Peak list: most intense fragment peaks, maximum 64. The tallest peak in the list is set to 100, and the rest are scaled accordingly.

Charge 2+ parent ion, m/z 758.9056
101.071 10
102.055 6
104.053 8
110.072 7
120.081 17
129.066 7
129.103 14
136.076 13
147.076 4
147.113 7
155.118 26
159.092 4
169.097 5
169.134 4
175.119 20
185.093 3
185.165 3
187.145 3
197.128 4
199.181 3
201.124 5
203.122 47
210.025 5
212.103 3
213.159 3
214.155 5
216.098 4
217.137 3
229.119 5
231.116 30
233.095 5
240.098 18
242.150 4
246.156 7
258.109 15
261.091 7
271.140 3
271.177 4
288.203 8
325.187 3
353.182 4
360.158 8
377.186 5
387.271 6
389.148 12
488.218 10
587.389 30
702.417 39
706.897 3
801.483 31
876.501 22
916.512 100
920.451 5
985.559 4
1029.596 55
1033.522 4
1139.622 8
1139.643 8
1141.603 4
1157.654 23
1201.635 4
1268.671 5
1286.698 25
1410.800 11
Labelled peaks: 175.119 = y(1) +R, 288.203 = y(2) +L, 387.271 = y(3) +V, 587.389 = y(5) +SL, 702.417 = y(6) +D, 801.483 = y(7) +V, 916.512 = y(8) +D, 1029.596 = y(9) +I, 1157.654 = y(10) +Q, 1286.698 = y(11) +E, 231.116 = b(2) +VM, 360.158 = b(3) +E, 488.218 = b(4) +Q, 271.177 = y(2)-NH3, 1139.643 = y(10)-H2O, 203.122 = a(2), 185.165 = internal LV-CO, 201.124 = internal SL, 213.159 = internal LV, 214.155 = internal QI-CO, 229.119 = internal ID, 233.095 = internal ME-CO, 240.098 = internal EQ-H2O, 242.150 = internal QI, 258.109 = internal EQ, 261.091 = internal ME, 389.148 = internal MEQ, 101.071 = imm(Q), 102.055 = imm(E), 104.053 = imm(M)
Interpretation: VMEQIDVDSLVLR
Assignment confidence: almost certain
Modified residues: none
Theoretical neutral mass: 1515.7967 Da
Backbone bonds with an ion: 10 of 12

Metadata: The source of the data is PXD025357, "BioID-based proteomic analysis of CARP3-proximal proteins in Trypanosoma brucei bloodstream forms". The sample derives from Trypanosoma brucei. Conditions of this sample: material: cells; time: bloodstream form. The digestion used trypsin. For these measurements the instrument was Q Exactive. Processing: isotope clusters collapsed and converted to charge 1; other peaks left as measured.